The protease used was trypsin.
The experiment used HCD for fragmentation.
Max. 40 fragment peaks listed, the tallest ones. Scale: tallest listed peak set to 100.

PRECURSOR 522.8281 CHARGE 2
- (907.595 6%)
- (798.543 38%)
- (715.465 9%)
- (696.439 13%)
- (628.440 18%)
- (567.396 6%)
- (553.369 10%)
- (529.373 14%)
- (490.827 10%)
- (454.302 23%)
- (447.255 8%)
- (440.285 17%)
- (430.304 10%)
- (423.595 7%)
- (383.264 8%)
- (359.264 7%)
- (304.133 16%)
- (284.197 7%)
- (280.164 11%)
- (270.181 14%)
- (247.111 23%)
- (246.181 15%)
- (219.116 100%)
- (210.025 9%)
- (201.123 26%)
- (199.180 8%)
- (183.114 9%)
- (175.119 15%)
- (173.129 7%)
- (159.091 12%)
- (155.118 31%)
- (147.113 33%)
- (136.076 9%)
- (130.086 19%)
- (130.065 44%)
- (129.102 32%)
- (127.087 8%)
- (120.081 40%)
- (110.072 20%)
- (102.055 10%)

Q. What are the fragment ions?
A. 147.11 is y1 +K, 246.18 is y2 +V, 359.26 is y3 +I, 430.30 is y4 +A, 529.37 is y5 +V, 628.44 is y6 +V, 798.54 is y8 +GL, 247.11 is b2 +M(ox)V, 304.13 is b3 +G, 129.10 is y1-H2O, 130.09 is y1-NH3, 183.11 is b2-CH4SO, 219.12 is a2, 490.83 is precursor-CH4SO++, 270.18 is int. VGL, 284.20 is int. VAI, 383.26 is int. LVVA

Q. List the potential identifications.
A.
1. M(ox)VGLVVAIVK	0.99

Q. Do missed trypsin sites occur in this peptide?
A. No missed sites.

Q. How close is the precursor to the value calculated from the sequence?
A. +0.3 ppm, based on a calculated m/z of 522.8279.